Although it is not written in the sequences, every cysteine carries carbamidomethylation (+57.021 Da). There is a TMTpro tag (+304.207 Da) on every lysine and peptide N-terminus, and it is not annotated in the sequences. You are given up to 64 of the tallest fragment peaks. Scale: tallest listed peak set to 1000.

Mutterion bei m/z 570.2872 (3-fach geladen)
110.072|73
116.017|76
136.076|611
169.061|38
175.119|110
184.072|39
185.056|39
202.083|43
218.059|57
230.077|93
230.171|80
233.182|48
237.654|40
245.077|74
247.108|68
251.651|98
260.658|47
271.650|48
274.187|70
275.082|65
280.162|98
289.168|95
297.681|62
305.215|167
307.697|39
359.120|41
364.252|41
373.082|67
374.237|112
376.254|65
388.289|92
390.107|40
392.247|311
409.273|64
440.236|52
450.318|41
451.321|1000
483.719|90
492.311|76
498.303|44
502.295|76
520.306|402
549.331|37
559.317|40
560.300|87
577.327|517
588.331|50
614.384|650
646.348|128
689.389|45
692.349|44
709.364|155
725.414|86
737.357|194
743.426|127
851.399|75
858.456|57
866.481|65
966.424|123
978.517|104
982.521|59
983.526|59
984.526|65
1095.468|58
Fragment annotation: 136.076 -> Y immonium, 202.083 -> internal-ND-CO, 218.059 -> internal-GC, 230.077 -> internal-ND, 245.077 -> internal-DE, 275.082 -> internal-CN, 305.215 -> cleaved tag, 307.697 -> y2^2, 359.120 -> internal-NDE, 364.252 -> a1, 390.107 -> internal-CND, 392.247 -> b1, 451.321 -> y1, 492.311 -> a2, 502.295 -> b2-H2O, 520.306 -> b2, 549.331 -> a3, 559.317 -> b3-H2O, 560.300 -> b3-NH3, 577.327 -> b3, 614.384 -> y2, 709.364 -> a4, 725.414 -> y3-H2O, 737.357 -> b4, 743.426 -> y3, 851.399 -> b5, 858.456 -> y4, 966.424 -> b6, 1095.468 -> b7
Peptide matches:
1. SQGCNDEYK 99%
Modified residues: only the fixed ones
Elemental formula: C59[13C]14H115N15[15N]4O25S
Monoisotopic mass: 1707.8383 Da
Matched intensity: 69%
From protein: N-alpha-acetyltransferase 25, NatB auxiliary subunit (NAA25, Q14CX7)
Organism: Homo sapiens
Precursor neutral mass: 1707.840 Da

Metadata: Sample: Homo sapiens. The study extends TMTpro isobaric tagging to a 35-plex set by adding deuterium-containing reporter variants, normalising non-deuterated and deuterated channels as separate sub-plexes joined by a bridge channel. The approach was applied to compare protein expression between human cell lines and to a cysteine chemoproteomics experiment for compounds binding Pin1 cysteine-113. Sample details: material: cells. Protease used: trypsin. The technique used to fragment the peptides was HCD.